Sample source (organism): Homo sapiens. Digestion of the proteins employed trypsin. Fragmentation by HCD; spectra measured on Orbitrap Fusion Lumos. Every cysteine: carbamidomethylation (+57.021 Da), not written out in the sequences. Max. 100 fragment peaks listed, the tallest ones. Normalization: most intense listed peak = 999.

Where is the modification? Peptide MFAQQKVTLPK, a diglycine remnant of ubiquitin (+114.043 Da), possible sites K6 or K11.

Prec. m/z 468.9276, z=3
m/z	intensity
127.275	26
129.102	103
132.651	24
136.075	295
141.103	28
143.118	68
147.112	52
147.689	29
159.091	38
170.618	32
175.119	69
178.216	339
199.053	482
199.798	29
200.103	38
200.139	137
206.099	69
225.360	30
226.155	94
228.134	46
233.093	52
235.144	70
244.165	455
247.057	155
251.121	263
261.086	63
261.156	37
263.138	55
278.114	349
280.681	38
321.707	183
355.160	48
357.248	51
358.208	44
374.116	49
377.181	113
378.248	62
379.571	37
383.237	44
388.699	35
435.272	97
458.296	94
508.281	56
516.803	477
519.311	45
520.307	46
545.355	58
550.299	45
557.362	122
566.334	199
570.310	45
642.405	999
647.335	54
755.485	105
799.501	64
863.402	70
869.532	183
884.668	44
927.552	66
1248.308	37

When tested against y2 at 244.165, y4 at 458.296 and y5 at 557.362, the placement at K6 holds and the placement at K11 does not. The modification sits at K6, so the peptide is MFAQQK[+114.0429]VTLPK.

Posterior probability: 99%
Labelled peaks:
- y2, 244.165
- a2, 251.121
- y5, 557.362
- y1-H2O, 129.102
- y4, 458.296
- y2-H2O, 226.155
- y7, 927.552
- y6, 799.501
- y1, 147.112
- y3, 357.248
- y8-H2O^2, 519.311